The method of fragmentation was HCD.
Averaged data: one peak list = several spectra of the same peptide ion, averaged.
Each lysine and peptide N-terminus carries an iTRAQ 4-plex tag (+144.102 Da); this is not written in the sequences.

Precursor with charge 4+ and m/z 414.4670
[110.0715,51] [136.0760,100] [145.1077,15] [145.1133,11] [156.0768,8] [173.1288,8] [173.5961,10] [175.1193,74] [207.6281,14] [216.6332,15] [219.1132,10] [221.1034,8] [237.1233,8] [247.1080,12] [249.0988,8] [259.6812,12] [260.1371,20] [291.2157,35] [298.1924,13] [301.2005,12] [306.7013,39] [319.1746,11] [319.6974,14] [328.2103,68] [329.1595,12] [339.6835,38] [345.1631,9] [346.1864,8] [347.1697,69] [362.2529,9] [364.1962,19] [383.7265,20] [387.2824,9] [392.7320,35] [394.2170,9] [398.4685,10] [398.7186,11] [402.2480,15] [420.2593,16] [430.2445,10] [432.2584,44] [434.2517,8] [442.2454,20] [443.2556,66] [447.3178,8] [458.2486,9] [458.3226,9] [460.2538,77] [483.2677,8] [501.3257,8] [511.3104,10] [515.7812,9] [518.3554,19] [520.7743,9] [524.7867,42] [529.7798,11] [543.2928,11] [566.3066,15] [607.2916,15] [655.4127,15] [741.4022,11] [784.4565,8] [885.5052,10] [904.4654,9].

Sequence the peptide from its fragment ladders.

Neutral precursor mass: 1653.839 Da, from m/z 414.4670 at charge 4+.

y ions: C-terminus first, starting mass water plus a proton (19.018):
y1 175.1193: +156.1015 = R
y2 447.3178: +272.1985 = K(+144.10)
y3 518.3554: +71.0376 = A
y4 655.4127: +137.0573 = H
y5 784.4565: +129.0438 = E
y6 885.5052: +101.0487 = T
Subtracting the last y ion from MH+: 769.34 = an unassigned stretch

b series, read from the N-terminus, beginning at a proton (1.007):
b1 260.1371: +259.1298 = D with the terminal +144.10
b2 347.1697: +87.0326 = S
b3 460.2538: +113.0841 = L/I
b4 607.2916: +147.0378 = M(+15.99)

Joining the ladders at b 607.2916 and y 885.5052: 163.06 = Y

Peptide: DSIM(ox)YTEHAKR | calculated mass: 1653.839 Da. Note that the steps do not separate L from I.

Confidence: near certain
What each peak is: 110.0715: imm H | 136.0760: imm Y | 145.1077: whole tag | 175.1193: y1 | 259.6812: y3 2+ | 260.1371: b1 | 319.1746: a2 | 319.6974: y4-NH3 2+ | 328.2103: y4 2+ | 329.1595: b2-H2O | 347.1697: b2 | 383.7265: y5-H2O 2+ | 392.7320: y5 2+ | 398.4685: precursor-CH4SO 4+ | 398.7186: precursor-CH4SO 4+ M+1 | 432.2584: a3 | 434.2517: y6-H2O 2+ | 442.2454: b3-H2O | 443.2556: y6 2+ | 447.3178: y2 | 460.2538: b3 | 501.3257: y3-NH3 | 515.7812: y7-H2O 2+ | 518.3554: y3 | 524.7867: y7 2+ | 543.2928: b4-CH4SO | 607.2916: b4 | 655.4127: y4 | 784.4565: y5 | 885.5052: y6